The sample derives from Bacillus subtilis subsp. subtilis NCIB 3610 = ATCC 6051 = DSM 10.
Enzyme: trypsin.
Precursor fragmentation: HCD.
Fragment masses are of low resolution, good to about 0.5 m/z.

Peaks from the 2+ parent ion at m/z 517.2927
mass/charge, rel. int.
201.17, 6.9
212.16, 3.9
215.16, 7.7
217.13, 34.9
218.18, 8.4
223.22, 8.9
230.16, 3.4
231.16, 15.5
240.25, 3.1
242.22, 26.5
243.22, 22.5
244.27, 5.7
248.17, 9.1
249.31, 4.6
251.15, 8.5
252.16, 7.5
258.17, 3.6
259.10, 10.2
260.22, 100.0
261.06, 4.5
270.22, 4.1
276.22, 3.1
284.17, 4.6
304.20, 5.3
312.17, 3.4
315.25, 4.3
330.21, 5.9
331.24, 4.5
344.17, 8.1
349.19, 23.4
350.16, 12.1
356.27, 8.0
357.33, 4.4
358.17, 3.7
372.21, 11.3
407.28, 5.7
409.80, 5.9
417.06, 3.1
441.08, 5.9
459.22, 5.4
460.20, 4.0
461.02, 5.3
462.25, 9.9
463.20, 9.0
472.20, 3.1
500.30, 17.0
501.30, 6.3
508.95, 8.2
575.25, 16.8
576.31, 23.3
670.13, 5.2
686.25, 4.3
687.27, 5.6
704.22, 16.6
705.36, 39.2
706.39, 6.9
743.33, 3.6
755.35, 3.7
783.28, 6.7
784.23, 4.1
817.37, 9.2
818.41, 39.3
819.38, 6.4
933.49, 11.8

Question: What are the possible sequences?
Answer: TDIELITTK
Confidence: 0.99

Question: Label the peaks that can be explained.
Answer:
| m/z | ion |
|---|---|
| 217.13 | b2 |
| 349.19 | y3 |
| 575.25 | y5 |
| 704.22 | y6 |
| 231.16 | y2-NH3 |
| 462.25 | y4 |
| 817.37 | y7 |
| 248.17 | y2 |
| 330.21 | b3 |
| 441.08 | b4-H2O |
| 687.27 | y6-NH3 |
| 459.22 | b4 |
| 312.17 | b3-H2O |
| 230.16 | y2-H2O |

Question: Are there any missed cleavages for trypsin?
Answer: There are none.

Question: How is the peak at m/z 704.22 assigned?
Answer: mz=704.22; ion=y6; description=the last 6 residues (ELITTK), charge 1+